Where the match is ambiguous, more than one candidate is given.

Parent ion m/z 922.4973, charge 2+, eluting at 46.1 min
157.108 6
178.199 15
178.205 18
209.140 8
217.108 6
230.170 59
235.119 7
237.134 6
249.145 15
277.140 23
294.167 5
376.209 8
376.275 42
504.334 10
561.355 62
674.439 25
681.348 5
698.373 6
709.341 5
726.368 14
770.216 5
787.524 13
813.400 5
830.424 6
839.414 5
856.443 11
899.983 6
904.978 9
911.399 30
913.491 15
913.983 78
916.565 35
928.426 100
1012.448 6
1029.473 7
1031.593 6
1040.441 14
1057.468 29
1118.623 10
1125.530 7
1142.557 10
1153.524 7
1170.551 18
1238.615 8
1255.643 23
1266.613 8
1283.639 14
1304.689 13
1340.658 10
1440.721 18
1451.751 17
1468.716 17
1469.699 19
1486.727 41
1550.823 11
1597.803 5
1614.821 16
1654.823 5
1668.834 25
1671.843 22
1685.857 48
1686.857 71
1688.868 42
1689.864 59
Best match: RHVFGESDELIGQK[TMT6plex] (0.99)
Elemental formula: C78[13C]4H131N22[15N]O25
Calculated mass: 1842.9791 Da
Error: +0.5 ppm
Share of listed intensity explained: 61%
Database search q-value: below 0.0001
Species: Mus musculus
Residues the ladder does not order: R1-H2, G5-E6
Fragment annotation: 209.140 -> HV-CO internal, 230.170 -> whole tag, 237.134 -> HV internal, 277.140 -> b2-NH3, 294.167 -> b2, 376.209 -> b3-NH3, 376.275 -> y1, 504.334 -> y2, 561.355 -> y3, 674.439 -> y4, 698.373 -> a6, 709.341 -> b6-NH3, 726.368 -> b6, 787.524 -> y5, 813.400 -> b7, 911.399 -> b8-NH3, 913.491 -> p-H2O²⁺, 913.983 -> p-NH3²⁺, 916.565 -> y6, 928.426 -> b8, 1029.473 -> a9, 1031.593 -> y7, 1040.441 -> b9-NH3, 1057.468 -> b9, 1118.623 -> y8, 1142.557 -> a10, 1153.524 -> b10-NH3, 1170.551 -> b10, 1255.643 -> a11, 1266.613 -> b11-NH3, 1283.639 -> b11, 1304.689 -> y10, 1340.658 -> b12, 1440.721 -> a13, 1451.751 -> y11, 1468.716 -> b13, 1550.823 -> y12

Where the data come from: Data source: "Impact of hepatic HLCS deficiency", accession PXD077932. The sample material stems from Mus musculus. Proteolysis: trypsin. Note that the data were acquired on Orbitrap Fusion Lumos with HCD fragmentation.